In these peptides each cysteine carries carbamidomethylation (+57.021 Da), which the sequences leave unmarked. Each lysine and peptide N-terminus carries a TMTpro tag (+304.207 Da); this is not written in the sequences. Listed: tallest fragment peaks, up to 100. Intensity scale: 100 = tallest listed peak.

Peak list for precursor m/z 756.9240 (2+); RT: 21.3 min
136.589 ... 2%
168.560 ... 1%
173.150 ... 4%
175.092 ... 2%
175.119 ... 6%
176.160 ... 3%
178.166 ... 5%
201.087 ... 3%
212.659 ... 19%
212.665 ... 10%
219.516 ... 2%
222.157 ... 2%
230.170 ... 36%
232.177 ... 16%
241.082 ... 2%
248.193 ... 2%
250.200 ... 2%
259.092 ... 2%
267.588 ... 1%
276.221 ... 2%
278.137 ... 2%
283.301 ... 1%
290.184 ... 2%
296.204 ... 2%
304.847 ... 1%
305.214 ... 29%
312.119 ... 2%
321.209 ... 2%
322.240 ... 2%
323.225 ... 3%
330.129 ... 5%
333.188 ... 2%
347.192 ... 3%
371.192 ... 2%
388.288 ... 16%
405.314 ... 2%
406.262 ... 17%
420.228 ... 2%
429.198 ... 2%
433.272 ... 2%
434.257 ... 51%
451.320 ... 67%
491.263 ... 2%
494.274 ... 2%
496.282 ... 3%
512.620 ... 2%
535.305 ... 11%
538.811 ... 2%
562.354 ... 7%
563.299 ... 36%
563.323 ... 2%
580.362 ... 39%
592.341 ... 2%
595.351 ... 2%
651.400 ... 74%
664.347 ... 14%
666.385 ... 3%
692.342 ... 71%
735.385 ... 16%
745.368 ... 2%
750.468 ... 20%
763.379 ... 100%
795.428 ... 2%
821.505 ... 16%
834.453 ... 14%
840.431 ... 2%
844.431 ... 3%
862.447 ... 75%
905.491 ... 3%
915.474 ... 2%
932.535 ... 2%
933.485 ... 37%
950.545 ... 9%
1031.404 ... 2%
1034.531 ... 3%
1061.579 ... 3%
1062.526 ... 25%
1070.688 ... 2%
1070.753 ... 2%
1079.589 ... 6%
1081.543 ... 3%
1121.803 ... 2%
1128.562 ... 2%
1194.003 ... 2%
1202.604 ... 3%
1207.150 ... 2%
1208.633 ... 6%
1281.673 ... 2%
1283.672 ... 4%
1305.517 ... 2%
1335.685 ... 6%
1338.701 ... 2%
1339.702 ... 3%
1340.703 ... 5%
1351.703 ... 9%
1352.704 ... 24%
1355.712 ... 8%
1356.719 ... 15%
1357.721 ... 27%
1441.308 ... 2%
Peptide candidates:
1. EEEAVAEK [0.99]
Modifications: only the fixed ones
Explained intensity: 71%
Backbone bonds with an ion: 7 of 7
Annotated peaks: int EA 201.087, int EE-H2O 241.082, int EE 259.092, cleaved tag 305.214, int EEA-H2O 312.119, int EEA 330.129, int EAVA 371.192, a1 406.262, int EEAV 429.198, b1 434.257, y1 451.320, a2 535.305, y2-H2O 562.354, b2 563.299, y2 580.362, y3 651.400, a3 664.347, b3 692.342, a4 735.385, b4-H2O 745.368, y4 750.468, b4 763.379, y5 821.505, a5 834.453, b5-H2O 844.431, b5 862.447, a6 905.491, b6-H2O 915.474, y6-H2O 932.535, b6 933.485, y6 950.545, a7 1034.531, y7-H2O 1061.579, b7 1062.526, y7 1079.589

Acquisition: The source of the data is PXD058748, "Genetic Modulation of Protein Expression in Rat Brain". Organism(s): Rattus norvegicus. Whole brain lysed in urea, Lys-C and trypsin digestion, 11-plex or 16-plex TMT labelling, offline basic reversed-phase fractionation, acidic LC-MS/MS on Orbitrap Fusion. Experimental condition: material: whole brain. Digestion protease: trypsin. MS instrument: Orbitrap Fusion | fragmentation: HCD.